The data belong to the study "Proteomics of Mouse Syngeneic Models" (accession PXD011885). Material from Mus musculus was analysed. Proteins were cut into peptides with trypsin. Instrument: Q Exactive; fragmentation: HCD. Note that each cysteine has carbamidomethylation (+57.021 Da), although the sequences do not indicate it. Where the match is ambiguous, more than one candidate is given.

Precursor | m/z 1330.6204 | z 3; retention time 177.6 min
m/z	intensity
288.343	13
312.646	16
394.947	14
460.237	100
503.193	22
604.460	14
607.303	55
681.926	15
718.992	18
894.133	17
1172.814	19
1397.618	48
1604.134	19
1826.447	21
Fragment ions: 460.237: y4+; 503.193: b5+; 607.303: y5+; 1397.618: y13+
Rank 1: DCAGVILYAAECATQVALDGIQCLGGNGYINDFPMGR
Conf.: 0.60
Measured neutral mass: 3988.839 Da